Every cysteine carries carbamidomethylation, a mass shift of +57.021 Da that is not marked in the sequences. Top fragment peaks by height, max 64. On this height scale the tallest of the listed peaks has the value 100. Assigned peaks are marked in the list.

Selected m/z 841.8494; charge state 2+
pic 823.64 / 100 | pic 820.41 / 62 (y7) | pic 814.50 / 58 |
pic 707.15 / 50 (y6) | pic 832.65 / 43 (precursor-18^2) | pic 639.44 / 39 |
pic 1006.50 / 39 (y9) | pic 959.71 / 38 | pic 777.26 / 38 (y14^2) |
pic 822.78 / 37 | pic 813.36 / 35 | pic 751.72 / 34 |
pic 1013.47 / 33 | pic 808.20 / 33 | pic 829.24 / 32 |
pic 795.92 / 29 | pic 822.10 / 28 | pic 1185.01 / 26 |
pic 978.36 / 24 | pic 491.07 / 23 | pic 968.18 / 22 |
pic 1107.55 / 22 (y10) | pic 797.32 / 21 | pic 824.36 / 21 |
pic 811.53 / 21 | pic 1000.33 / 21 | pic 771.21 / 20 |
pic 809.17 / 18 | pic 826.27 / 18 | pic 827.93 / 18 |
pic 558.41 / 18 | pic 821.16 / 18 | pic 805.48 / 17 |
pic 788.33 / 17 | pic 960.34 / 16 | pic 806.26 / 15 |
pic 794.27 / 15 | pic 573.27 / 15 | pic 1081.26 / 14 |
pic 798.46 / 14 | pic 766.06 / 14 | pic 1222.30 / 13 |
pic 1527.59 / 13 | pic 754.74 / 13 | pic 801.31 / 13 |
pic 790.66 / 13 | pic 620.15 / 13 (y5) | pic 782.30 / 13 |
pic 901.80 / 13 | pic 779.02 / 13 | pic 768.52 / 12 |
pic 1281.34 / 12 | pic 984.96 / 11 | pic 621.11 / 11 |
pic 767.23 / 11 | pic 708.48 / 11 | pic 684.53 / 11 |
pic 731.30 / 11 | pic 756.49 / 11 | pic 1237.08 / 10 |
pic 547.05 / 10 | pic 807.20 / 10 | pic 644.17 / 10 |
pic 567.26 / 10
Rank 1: EDSEDTGELSESQEK (99%)
Modifications: none
Chemical formula: C65H103N17O35
Theoretical neutral mass: 1681.6802 Da
Precursor mass error: +2.4 ppm
Order not fixed by the main ion series: D2-D5, G7-E8, E11-K15

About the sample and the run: Digestion: trypsin. These are CID spectra. Fragment tolerance: 0.5 m/z.